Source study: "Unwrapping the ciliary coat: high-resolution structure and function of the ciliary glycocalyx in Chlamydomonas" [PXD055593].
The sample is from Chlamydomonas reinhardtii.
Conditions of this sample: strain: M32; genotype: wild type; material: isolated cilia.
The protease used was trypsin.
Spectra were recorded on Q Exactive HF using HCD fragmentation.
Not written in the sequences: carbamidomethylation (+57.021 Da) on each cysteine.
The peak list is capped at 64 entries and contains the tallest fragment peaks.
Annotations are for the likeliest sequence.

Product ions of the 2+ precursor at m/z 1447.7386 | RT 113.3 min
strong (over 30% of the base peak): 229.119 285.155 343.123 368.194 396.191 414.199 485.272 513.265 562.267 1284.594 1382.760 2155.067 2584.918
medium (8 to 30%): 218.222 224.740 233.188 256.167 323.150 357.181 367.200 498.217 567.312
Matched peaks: y5 (562.27); y12 (1284.59); y20 (2155.07); b2 +VE (229.12); b3 +Q (357.18); b4 +G (414.20); b5 +V (513.27); b4-H2O (396.19); a5 (485.27); GVV internal (256.17); QGV internal (285.16)
Possible sequences:
1. VEQGVVKPGDEVIFLPTHTTANPCTGK: 90%
Modified residues: only the fixed ones | Monoisotopic mass: 2893.4644 Da | Matched intensity: 65% | Bonds covered: 7 of 26 | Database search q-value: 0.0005 | Order taken from the database: V1-E2, V6-K7, P8-L15, P16-N22, P23-K27